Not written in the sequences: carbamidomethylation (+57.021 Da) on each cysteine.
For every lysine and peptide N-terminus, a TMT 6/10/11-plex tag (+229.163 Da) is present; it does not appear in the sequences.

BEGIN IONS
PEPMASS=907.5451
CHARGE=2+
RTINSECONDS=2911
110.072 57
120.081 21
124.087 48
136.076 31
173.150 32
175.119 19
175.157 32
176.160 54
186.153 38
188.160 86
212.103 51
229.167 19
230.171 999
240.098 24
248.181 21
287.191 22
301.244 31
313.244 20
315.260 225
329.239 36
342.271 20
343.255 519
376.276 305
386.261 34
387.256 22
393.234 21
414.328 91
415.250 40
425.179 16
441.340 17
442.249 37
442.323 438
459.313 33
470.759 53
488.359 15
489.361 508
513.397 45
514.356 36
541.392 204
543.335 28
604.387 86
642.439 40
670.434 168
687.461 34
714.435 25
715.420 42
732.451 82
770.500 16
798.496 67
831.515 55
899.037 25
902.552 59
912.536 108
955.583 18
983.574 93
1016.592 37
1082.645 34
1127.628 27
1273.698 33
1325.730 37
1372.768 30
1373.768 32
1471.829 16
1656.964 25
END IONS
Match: LVVEQNAVQDLK
How sure: 99%
Competing matches: none
Mods: only the fixed ones | Formula: C75[13C]8H142N18[15N]2O24 | Mass error: +2.3 ppm | Matched intensity: 81% | Backbone bonds with an ion: 11 of 11 | Source protein: Pericentrin (Pcnt, P48725) | Protein positions: 2240-2251 | Taxon: Mus musculus | Observed mass: 1813.076 Da | Order not shown by the fragments: none
Fragment annotation:
  376.276 y1
  489.361 y2
  604.387 y3
  732.451 y4
  831.515 y5
  902.552 y6
  1016.592 y7
  1273.698 y9
  1372.768 y10
  1471.829 y11
  343.255 b1
  442.323 b2
  541.392 b3
  670.434 b4
  798.496 b5
  912.536 b6
  983.574 b7
  1082.645 b8
  1325.730 b10
  714.435 y4-H2O
  715.420 y4-NH3
  1127.628 y8-NH3
  315.260 a1
  414.328 a2
  513.397 a3
  642.439 a4
  770.500 a5
  955.583 a7
  899.037 p-NH3²⁺
  230.171 cleaved tag
  1373.768 y10 iso1

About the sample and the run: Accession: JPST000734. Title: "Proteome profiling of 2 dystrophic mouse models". The specimen is from Mus musculus. Experimental condition: strain: C57BL/6 background; material: tibialis anterior muscle; health: mixed: healthy and Duchenne muscular dystrophy models; time: 16 weeks of age; multiplexed genotypes: wild type, mdx, mdx52 (3 mice each); fraction: IEF fraction 43. Peptides were generated by digestion with trypsin. Instrument: Q Exactive (fragmentation by HCD).